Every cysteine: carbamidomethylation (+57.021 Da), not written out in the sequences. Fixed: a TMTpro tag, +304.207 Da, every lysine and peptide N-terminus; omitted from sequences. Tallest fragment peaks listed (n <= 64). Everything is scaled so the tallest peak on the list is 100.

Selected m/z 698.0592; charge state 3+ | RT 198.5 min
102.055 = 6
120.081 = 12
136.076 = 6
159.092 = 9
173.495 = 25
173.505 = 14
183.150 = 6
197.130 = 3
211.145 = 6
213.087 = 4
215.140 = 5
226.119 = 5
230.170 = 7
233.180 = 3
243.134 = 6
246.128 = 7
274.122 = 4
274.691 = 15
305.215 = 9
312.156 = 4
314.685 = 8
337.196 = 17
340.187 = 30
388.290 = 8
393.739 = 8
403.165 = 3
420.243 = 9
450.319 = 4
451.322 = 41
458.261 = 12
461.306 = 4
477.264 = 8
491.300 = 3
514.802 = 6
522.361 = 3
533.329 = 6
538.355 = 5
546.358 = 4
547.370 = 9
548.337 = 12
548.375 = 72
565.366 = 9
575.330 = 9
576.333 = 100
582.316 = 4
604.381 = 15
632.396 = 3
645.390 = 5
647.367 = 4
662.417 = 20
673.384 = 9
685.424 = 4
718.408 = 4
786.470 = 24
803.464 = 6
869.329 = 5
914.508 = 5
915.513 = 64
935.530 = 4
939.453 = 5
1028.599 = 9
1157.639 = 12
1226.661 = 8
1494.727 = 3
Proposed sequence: DGVPLEIECINPK
Probability correct: 99%
Not ruled out: none close
Formula: C80[13C]14H156N18[15N]4O28S; Calculated monoisotopic mass: 2091.1531 Da; Matched intensity: 65%; Bonds covered: 11 of 12; Measured neutral mass: 2091.156 Da; Order not shown by the fragments: C9-I10
Annotation:
immonium E: 102.055
internal PL-CO: 183.150
internal VP: 197.130
internal PL: 211.145
internal LE-CO: 215.140
internal LE: 243.134
internal CI-CO: 246.128
internal CI: 274.122
y2++: 274.691
whole tag: 305.215
internal PLE: 340.187
internal IEC: 403.165
b1: 420.243
y1: 451.322
b2: 477.264
a3: 548.337
y2: 548.375
b3: 576.333
internal PLEIE: 582.316
y3-NH3: 645.390
y3: 662.417
b4: 673.384
b5: 786.470
b6: 915.513
y5: 935.530
b7: 1028.599
b8: 1157.639

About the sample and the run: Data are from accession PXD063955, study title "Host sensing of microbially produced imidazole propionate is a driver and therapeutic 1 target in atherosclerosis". Biological source: Mus musculus. The digesting enzyme was trypsin. MS instrument: Orbitrap Fusion | fragmentation: HCD.